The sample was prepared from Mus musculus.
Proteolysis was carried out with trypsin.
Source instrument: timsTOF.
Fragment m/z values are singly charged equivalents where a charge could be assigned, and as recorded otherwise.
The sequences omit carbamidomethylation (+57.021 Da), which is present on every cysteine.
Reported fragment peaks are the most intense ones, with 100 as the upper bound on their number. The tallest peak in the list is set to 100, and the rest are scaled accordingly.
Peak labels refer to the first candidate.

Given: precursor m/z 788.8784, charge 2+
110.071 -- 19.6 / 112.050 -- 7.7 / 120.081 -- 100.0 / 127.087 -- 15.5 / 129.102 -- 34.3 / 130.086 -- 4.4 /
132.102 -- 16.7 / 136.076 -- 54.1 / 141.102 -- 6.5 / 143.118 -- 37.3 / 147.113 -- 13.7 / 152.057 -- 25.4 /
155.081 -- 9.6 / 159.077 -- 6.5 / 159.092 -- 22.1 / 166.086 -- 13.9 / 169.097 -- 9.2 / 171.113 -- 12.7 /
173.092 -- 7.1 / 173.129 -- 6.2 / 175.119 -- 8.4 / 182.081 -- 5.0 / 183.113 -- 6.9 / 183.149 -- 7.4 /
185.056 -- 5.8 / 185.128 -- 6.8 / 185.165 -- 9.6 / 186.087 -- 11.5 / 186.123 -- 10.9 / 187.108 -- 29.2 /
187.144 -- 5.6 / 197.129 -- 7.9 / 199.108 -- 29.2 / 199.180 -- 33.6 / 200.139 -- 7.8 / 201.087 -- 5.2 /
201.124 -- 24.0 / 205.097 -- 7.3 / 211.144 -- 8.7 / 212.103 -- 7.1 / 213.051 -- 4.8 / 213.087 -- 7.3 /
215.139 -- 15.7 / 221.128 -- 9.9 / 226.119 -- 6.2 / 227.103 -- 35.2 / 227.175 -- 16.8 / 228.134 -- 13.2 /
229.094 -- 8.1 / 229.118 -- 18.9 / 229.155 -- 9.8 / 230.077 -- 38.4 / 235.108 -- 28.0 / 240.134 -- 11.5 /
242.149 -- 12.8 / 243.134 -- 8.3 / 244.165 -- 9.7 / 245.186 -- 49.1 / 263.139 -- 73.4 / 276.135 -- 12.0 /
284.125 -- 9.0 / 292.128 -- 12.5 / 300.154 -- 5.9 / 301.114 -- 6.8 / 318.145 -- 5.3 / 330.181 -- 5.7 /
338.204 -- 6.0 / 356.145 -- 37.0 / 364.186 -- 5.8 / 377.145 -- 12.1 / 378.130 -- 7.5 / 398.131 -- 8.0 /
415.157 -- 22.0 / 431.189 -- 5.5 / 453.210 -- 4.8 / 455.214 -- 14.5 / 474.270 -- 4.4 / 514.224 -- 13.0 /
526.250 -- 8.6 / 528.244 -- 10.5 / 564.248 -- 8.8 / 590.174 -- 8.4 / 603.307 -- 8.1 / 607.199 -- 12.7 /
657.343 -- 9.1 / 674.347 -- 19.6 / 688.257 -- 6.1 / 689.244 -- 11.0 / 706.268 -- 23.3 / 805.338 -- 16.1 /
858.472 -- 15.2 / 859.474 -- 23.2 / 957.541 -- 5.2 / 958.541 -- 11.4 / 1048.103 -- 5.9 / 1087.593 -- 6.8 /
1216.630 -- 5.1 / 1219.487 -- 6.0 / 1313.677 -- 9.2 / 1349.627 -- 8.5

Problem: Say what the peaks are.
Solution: 132.102 y1 +L, 245.186 y2 +I, 230.077 b2 +DN, 377.145 b3 +F, 607.199 b5 +DD, 706.268 b6 +V, 805.338 b7 +V, 1219.487 b11, 227.175 y2-H2O, 213.051 b2-NH3, 590.174 b5-NH3, 688.257 b6-H2O, 689.244 b6-NH3, 300.154 internal ADI, 301.114 internal NAD, 378.130 internal FDD, 415.157 internal NNAD, 120.081 imm. F

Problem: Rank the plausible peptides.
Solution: DNFDDVVNNADIIL
Reliability: near certain

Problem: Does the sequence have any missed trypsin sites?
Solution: Missed sites: 0.

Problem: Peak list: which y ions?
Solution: y1 and y2.